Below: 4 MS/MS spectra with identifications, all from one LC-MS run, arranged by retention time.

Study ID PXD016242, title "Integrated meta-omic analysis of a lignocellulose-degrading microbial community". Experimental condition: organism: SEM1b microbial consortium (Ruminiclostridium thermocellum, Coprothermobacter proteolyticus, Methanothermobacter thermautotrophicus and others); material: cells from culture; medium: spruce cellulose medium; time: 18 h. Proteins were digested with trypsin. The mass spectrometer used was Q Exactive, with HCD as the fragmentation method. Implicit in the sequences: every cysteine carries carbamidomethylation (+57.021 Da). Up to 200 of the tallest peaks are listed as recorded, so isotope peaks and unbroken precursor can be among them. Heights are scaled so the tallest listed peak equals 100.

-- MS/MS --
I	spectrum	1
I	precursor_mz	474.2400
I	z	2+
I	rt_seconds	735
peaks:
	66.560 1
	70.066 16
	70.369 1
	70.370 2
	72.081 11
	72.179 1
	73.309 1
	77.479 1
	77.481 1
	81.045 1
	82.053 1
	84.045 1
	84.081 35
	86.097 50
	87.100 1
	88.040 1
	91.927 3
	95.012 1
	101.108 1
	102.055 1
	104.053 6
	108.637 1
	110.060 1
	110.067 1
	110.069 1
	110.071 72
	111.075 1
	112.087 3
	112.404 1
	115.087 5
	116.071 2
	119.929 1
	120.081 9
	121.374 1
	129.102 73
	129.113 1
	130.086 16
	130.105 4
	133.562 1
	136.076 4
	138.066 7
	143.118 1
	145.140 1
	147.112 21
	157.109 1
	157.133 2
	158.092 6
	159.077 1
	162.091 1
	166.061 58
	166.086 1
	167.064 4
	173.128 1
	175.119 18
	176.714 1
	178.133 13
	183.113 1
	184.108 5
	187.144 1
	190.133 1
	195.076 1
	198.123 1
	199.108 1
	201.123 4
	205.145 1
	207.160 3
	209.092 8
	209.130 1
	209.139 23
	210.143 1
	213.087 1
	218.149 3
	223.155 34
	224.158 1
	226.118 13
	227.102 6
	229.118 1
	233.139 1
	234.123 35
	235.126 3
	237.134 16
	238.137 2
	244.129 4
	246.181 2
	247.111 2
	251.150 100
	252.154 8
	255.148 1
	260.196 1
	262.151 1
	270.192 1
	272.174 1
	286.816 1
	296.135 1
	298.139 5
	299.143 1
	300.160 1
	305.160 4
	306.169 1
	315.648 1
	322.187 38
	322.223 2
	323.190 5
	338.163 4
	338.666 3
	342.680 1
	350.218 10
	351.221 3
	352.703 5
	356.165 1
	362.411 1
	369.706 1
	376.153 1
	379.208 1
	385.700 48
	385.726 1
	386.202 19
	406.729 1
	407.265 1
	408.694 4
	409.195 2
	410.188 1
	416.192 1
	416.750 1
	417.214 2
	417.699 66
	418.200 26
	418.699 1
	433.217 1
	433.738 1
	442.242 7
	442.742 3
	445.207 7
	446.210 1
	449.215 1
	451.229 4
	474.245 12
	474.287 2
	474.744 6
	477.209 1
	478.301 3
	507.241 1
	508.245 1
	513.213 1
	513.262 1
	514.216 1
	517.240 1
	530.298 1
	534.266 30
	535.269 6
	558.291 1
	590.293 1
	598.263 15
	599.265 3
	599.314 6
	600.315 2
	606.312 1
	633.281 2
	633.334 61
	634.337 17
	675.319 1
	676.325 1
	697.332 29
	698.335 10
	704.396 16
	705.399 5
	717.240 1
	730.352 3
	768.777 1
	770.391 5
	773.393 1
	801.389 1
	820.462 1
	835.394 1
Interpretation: LHVM(ox)EFR 0.99
Mods: oxidation on M4
Explained peaks:
m/z 72.081: immonium V
m/z 84.045: immonium E-H2O
m/z 86.097: immonium L/I
m/z 87.100: immonium L/I 13C
m/z 102.055: immonium E
m/z 104.053: immonium M
m/z 110.071: immonium H
m/z 111.075: immonium H 13C
m/z 112.087: immonium R-NH3
m/z 120.081: immonium F
m/z 129.113: immonium R
m/z 157.109: y1-H2O+
m/z 158.092: y1-NH3+
m/z 175.119: y1+
m/z 209.139: internal HV-CO
m/z 210.143: internal HV-CO 13C
m/z 223.155: a2+
m/z 224.158: a2+ 13C
m/z 233.139: b2-H2O+
m/z 237.134: internal HV
m/z 238.137: internal HV 13C
m/z 247.111: internal VM(ox)
m/z 251.150: b2+
m/z 252.154: b2+ 13C
m/z 305.160: y2-NH3+
m/z 322.187: y2+
m/z 322.223: a3+
m/z 323.190: y2+ 13C
m/z 350.218: b3+
m/z 351.221: b3+ 13C
m/z 376.153: internal VM(ox)E
m/z 385.700: y6-CH4SO++
m/z 386.202: y6-CH4SO++ 13C
m/z 408.694: y6-H2O++
m/z 409.195: y6-H2O++ 13C
m/z 417.699: y6++
m/z 418.200: y6++ 13C
m/z 418.699: y6++ 13C2
m/z 433.217: y3-H2O+
m/z 442.242: prec-CH4SO++
m/z 442.742: prec-CH4SO++ 13C
m/z 451.229: y3+
m/z 513.213: internal HVM(ox)E
m/z 514.216: internal HVM(ox)E 13C
m/z 534.266: y4-CH4SO+
m/z 535.269: y4-CH4SO+ 13C
m/z 598.263: y4+
m/z 599.265: y4+ 13C
m/z 633.334: y5-CH4SO+
m/z 634.337: y5-CH4SO+ 13C
m/z 697.332: y5+
m/z 698.335: y5+ 13C
m/z 770.391: y6-CH4SO+

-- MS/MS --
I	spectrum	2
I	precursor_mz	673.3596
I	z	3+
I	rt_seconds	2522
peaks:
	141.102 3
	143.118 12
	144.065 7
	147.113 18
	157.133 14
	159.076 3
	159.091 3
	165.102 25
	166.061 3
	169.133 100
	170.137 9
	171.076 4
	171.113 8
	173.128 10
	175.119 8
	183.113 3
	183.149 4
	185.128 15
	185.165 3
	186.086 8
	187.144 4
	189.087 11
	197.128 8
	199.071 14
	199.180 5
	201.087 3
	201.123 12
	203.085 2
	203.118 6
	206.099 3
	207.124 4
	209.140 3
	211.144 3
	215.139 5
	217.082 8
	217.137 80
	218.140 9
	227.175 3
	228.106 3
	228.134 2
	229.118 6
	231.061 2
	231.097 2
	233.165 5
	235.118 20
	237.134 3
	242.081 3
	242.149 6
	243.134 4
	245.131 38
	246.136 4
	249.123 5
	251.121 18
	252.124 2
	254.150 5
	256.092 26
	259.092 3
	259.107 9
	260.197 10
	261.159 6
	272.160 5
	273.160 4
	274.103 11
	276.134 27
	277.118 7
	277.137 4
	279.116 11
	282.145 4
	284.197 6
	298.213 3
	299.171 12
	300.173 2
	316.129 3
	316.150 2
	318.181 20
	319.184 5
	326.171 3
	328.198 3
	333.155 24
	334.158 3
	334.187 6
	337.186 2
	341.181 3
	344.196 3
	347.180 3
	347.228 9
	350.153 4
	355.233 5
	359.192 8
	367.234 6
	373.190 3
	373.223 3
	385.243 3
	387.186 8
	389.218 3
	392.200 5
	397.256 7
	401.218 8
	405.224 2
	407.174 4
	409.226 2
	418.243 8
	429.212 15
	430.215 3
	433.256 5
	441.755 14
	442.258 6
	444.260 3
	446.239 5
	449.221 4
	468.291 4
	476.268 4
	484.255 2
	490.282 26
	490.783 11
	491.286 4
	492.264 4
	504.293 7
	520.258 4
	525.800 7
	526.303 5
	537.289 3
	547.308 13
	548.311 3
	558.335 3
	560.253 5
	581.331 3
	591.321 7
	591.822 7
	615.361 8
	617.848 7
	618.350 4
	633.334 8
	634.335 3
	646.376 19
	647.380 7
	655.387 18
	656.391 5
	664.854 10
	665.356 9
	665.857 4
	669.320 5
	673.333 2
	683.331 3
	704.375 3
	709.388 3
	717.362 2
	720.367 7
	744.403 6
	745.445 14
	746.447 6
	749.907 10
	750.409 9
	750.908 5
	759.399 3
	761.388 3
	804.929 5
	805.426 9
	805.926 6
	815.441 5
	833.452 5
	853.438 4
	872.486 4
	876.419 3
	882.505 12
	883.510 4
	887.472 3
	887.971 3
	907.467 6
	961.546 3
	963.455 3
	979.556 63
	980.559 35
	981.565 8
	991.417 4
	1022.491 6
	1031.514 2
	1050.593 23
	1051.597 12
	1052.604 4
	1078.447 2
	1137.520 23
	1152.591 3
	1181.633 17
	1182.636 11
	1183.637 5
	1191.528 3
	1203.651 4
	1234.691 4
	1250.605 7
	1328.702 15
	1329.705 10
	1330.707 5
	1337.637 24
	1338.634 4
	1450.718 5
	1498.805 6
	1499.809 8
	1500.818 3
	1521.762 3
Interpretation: LMFQGLFMAPHVVAESLK 0.99
Mods: none
Explained peaks:
m/z 147.113: y1+
m/z 217.137: a2+
m/z 218.140: a2+ 13C
m/z 245.131: b2+
m/z 246.136: b2+ 13C
m/z 260.197: y2+
m/z 299.171: internal QGL
m/z 300.173: internal QGL 13C
m/z 318.181: internal GLF
m/z 319.184: internal GLF 13C
m/z 333.155: internal FQG
m/z 334.158: internal FQG 13C
m/z 334.187: internal PHV
m/z 347.228: y3+
m/z 350.153: internal FMA
m/z 373.223: y7++
m/z 387.186: internal VAES
m/z 392.200: b3+
m/z 405.224: internal APHV
m/z 407.174: internal MFQ
m/z 433.256: internal PHVV
m/z 441.755: y8++
m/z 442.258: y8++ 13C
m/z 446.239: internal FQGL
m/z 449.221: internal GLFM
m/z 476.268: y4+
m/z 490.282: y9++
m/z 490.783: y9++ 13C
m/z 491.286: y9++ 13C2
m/z 492.264: a4+
m/z 504.293: internal PHVVA
m/z 520.258: b4+
m/z 525.800: y10++
m/z 526.303: y10++ 13C
m/z 547.308: y5+
m/z 548.311: y5+ 13C
m/z 560.253: b5-NH3+
m/z 591.321: y11++
m/z 591.822: y11++ 13C
m/z 633.334: internal PHVVAE
m/z 634.335: internal PHVVAE 13C
m/z 646.376: y6+
m/z 647.380: y6+ 13C
m/z 664.854: y12++
m/z 665.356: y12++ 13C
m/z 665.857: y12++ 13C2
m/z 745.445: y7+
m/z 746.447: y7+ 13C
m/z 749.907: y14++
m/z 750.409: y14++ 13C
m/z 750.908: y14++ 13C2
m/z 804.929: y15-H2O++
m/z 805.426: y15-NH3++
m/z 805.926: y15-NH3++ 13C
m/z 882.505: y8+
m/z 883.510: y8+ 13C
m/z 887.472: y16++
m/z 887.971: y16++ 13C
m/z 961.546: y9-H2O+
m/z 979.556: y9+
m/z 980.559: y9+ 13C
m/z 981.565: y9+ 13C2
m/z 1022.491: b9-NH3+
m/z 1050.593: y10+
m/z 1051.597: y10+ 13C
m/z 1052.604: y10+ 13C2
m/z 1181.633: y11+
m/z 1182.636: y11+ 13C
m/z 1183.637: y11+ 13C2
m/z 1328.702: y12+
m/z 1329.705: y12+ 13C
m/z 1330.707: y12+ 13C2
m/z 1498.805: y14+
m/z 1499.809: y14+ 13C
m/z 1500.818: y14+ 13C2

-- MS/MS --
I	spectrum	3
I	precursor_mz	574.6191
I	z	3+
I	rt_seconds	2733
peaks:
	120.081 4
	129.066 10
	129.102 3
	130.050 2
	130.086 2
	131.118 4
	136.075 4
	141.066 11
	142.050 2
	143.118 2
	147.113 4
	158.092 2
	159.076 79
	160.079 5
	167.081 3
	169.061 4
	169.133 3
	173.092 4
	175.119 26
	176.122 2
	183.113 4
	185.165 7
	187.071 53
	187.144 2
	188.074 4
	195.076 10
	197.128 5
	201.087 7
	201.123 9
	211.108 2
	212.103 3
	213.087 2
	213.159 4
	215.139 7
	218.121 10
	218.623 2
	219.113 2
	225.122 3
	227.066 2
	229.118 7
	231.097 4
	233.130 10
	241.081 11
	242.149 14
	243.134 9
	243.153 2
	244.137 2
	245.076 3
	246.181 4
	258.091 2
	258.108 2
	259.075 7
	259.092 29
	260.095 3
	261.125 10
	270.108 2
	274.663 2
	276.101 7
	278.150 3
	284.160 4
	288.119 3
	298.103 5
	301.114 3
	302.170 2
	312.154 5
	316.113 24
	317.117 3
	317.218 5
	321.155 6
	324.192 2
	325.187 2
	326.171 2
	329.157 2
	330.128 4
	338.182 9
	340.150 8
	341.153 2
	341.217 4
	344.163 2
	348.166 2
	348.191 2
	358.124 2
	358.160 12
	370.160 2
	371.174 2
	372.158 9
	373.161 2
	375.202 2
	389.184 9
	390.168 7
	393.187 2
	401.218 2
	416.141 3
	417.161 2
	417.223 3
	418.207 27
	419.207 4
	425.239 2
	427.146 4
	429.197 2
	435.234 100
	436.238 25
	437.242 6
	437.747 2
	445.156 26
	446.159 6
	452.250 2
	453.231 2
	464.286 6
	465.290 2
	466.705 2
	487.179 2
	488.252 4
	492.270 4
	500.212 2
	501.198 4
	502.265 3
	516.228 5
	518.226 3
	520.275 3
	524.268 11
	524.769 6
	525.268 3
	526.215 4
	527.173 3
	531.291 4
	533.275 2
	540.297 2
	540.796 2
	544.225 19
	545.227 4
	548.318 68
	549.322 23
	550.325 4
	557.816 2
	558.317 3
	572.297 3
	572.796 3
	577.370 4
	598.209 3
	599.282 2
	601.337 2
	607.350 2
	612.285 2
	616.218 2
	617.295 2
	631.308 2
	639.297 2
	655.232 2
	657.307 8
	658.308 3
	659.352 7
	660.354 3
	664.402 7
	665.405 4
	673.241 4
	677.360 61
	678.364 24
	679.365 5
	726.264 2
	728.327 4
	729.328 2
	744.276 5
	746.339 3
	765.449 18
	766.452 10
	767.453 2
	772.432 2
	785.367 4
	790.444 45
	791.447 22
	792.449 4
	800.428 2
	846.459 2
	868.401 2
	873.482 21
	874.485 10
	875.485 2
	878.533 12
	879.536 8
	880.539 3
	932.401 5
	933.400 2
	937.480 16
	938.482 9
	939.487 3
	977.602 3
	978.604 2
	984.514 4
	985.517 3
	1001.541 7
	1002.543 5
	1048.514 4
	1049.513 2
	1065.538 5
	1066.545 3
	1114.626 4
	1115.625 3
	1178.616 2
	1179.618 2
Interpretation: DAEEVLQM(ox)LEIPYR 0.99
Mods: oxidation on M8
Explained peaks:
m/z 136.075: immonium Y
m/z 158.092: y1-NH3+
m/z 159.076: a2+
m/z 160.079: a2+ 13C
m/z 169.061: b2-H2O+
m/z 173.092: internal AE-CO
m/z 175.119: y1+
m/z 176.122: y1+ 13C
m/z 185.165: internal VL-CO
m/z 187.071: b2+
m/z 188.074: b2+ 13C
m/z 201.087: internal AE
m/z 201.123: internal EV-CO
m/z 211.108: internal EV-H2O
m/z 213.159: internal VL
m/z 215.139: internal LE-CO
m/z 218.121: y3++
m/z 218.623: y3++ 13C
m/z 225.122: internal LE-H2O
m/z 229.118: internal EV
m/z 231.097: internal EE-CO
m/z 233.130: internal M(ox)L-CO
m/z 241.081: internal EE-H2O
m/z 242.149: internal LQ
m/z 243.134: internal LE
m/z 243.153: internal LQ 13C
m/z 244.137: internal LE 13C
m/z 259.092: internal EE
m/z 260.095: internal EE 13C
m/z 261.125: internal M(ox)L
m/z 274.663: y4++
m/z 276.101: internal QM(ox)
m/z 288.119: a3+
m/z 298.103: b3-H2O+
m/z 316.113: b3+
m/z 317.117: b3+ 13C
m/z 321.155: y2-NH3+
m/z 330.128: internal AEE
m/z 338.182: y2+
m/z 340.150: internal EEV-H2O
m/z 341.153: internal EEV-H2O 13C
m/z 341.217: internal VLQ
m/z 358.160: internal EEV
m/z 372.158: internal M(ox)LE-H2O
m/z 373.161: internal M(ox)LE-H2O 13C
m/z 389.184: internal LQM(ox)
m/z 390.168: internal M(ox)LE
m/z 417.161: a4+
m/z 417.223: y3-H2O+
m/z 418.207: y3-NH3+
m/z 419.207: y3-NH3+ 13C
m/z 427.146: b4-H2O+
m/z 429.197: internal AEEV
m/z 435.234: y3+
m/z 436.238: y3+ 13C
m/z 437.242: y3+ 13C2
m/z 445.156: b4+
m/z 446.159: b4+ 13C
m/z 488.252: internal VLQM(ox)
m/z 502.265: internal LQM(ox)L
m/z 516.228: a5+
m/z 518.226: internal QM(ox)LE
m/z 524.268: y8-H2O++
m/z 524.769: y8-H2O++ 13C
m/z 525.268: y8-H2O++ 13C2
m/z 526.215: b5-H2O+
m/z 531.291: y4-NH3+
m/z 533.275: y8++
m/z 544.225: b5+
m/z 545.227: b5+ 13C
m/z 548.318: y4+
m/z 549.322: y4+ 13C
m/z 550.325: y4+ 13C2
m/z 639.297: b6-H2O+
m/z 657.307: b6+
m/z 658.308: b6+ 13C
m/z 659.352: y5-H2O+
m/z 660.354: y5-H2O+ 13C
m/z 677.360: y5+
m/z 678.364: y5+ 13C
m/z 679.365: y5+ 13C2
m/z 772.432: y6-H2O+
m/z 785.367: b7+
m/z 790.444: y6+
m/z 791.447: y6+ 13C
m/z 792.449: y6+ 13C2
m/z 868.401: b8-CH4SO+
m/z 873.482: y7-CH4SO+
m/z 874.485: y7-CH4SO+ 13C
m/z 875.485: y7-CH4SO+ 13C2
m/z 932.401: b8+
m/z 933.400: b8+ 13C
m/z 937.480: y7+
m/z 938.482: y7+ 13C
m/z 939.487: y7+ 13C2
m/z 1001.541: y8-CH4SO+
m/z 1002.543: y8-CH4SO+ 13C
m/z 1048.514: y8-NH3+
m/z 1049.513: y8-NH3+ 13C
m/z 1065.538: y8+
m/z 1066.545: y8+ 13C
m/z 1114.626: y9-CH4SO+
m/z 1115.625: y9-CH4SO+ 13C
m/z 1178.616: y9+
m/z 1179.618: y9+ 13C

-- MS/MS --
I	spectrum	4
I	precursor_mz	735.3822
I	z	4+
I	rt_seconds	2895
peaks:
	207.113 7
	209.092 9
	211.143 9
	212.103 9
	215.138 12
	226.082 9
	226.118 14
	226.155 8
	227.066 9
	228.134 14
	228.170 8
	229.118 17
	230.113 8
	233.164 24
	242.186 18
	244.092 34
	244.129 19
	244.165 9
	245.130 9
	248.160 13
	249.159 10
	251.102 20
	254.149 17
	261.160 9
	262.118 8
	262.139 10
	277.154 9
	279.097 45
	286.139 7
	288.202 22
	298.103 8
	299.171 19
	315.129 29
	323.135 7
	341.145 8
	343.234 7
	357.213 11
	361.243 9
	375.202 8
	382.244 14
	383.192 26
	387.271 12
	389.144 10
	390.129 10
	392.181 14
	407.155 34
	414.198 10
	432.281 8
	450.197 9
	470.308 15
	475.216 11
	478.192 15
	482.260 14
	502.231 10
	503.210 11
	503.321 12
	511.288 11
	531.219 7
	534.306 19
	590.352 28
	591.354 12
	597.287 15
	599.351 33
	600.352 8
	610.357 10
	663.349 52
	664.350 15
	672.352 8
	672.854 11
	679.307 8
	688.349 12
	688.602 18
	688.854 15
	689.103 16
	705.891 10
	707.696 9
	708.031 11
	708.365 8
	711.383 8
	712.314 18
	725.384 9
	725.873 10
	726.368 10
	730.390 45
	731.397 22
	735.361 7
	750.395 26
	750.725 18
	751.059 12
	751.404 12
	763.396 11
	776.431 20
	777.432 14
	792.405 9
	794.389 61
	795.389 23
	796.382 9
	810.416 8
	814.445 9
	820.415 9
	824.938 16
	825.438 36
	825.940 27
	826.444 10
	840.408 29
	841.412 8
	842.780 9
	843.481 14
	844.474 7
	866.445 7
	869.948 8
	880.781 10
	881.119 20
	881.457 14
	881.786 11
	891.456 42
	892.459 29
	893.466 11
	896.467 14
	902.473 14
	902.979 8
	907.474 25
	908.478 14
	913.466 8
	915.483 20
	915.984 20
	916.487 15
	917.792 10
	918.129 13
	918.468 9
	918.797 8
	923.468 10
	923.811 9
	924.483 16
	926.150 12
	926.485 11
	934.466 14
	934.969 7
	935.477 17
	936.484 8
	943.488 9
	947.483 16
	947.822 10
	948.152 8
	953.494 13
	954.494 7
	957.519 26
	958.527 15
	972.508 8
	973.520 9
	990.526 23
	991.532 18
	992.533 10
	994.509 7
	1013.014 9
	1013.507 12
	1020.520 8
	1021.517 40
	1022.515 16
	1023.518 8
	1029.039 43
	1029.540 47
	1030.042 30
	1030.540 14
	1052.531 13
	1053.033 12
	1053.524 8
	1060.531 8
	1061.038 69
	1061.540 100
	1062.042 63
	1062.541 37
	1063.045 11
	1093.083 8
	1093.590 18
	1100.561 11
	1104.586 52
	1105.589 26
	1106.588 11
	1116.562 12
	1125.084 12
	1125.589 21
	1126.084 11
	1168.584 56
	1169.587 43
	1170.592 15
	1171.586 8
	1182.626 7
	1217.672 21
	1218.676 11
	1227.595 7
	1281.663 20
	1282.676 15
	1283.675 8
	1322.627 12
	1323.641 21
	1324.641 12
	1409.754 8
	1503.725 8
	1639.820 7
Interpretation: VAQDYIKPGVEVDDKIFNLMEM(ox)VIR 0.99
Mods: oxidation on M22
Explained peaks:
m/z 254.149: internal PGV
m/z 286.139: internal GVE
m/z 288.202: y2+
m/z 299.171: b3+
m/z 315.129: internal AQD
m/z 357.213: internal DKI
m/z 375.202: internal IFN
m/z 382.244: internal KPGV
m/z 383.192: internal PGVE
m/z 387.271: y3+
m/z 392.181: internal DYI
m/z 407.155: internal QDY
m/z 414.198: b4+
m/z 470.308: y4-CH4SO+
m/z 478.192: internal AQDY
m/z 482.260: internal PGVEV
m/z 534.306: y4+
m/z 597.287: internal PGVEVD
m/z 599.351: y5-CH4SO+
m/z 600.352: y5-CH4SO+ 13C
m/z 663.349: y5+
m/z 664.350: y5+ 13C
m/z 707.696: y18+++
m/z 708.031: y18+++ 13C
m/z 708.365: y18+++ 13C2
m/z 730.390: y6-CH4SO+
m/z 731.397: y6-CH4SO+ 13C
m/z 750.395: y19+++
m/z 750.725: y19+++ 13C
m/z 751.059: y19+++ 13C2
m/z 794.389: y6+
m/z 795.389: y6+ 13C
m/z 820.415: y13++
m/z 869.948: y14++
m/z 880.781: y22+++
m/z 881.119: y22+++ 13C
m/z 881.457: y22+++ 13C2
m/z 881.786: y22+++ 13C3
m/z 902.473: y15-CH4SO++
m/z 902.979: y15-CH4SO++ 13C
m/z 907.474: y7+
m/z 908.478: y7+ 13C
m/z 915.483: b8+
m/z 916.487: b8+ 13C
m/z 923.468: y23+++
m/z 934.466: y15++
m/z 934.969: y15++ 13C
m/z 957.519: y8-CH4SO+
m/z 958.527: y8-CH4SO+ 13C
m/z 972.508: b9+
m/z 973.520: b9+ 13C
m/z 1021.517: y8+
m/z 1022.515: y8+ 13C
m/z 1023.518: y8+ 13C2
m/z 1029.039: y18-CH4SO++
m/z 1029.540: y18-CH4SO++ 13C
m/z 1030.042: y18-CH4SO++ 13C2
m/z 1030.540: y18-CH4SO++ 13C3
m/z 1052.531: y18-NH3++
m/z 1053.033: y18-NH3++ 13C
m/z 1061.038: y18++
m/z 1061.540: y18++ 13C
m/z 1062.042: y18++ 13C2
m/z 1062.541: y18++ 13C3
m/z 1093.083: y19-CH4SO++
m/z 1093.590: y19-CH4SO++ 13C
m/z 1104.586: y9-CH4SO+
m/z 1105.589: y9-CH4SO+ 13C
m/z 1106.588: y9-CH4SO+ 13C2
m/z 1116.562: y19-NH3++
m/z 1125.084: y19++
m/z 1125.589: y19++ 13C
m/z 1126.084: y19++ 13C2
m/z 1168.584: y9+
m/z 1169.587: y9+ 13C
m/z 1170.592: y9+ 13C2
m/z 1171.586: y9+ 13C3
m/z 1217.672: y10-CH4SO+
m/z 1218.676: y10-CH4SO+ 13C
m/z 1281.663: y10+
m/z 1282.676: y10+ 13C
m/z 1283.675: y10+ 13C2
m/z 1409.754: y11+
m/z 1639.820: y13+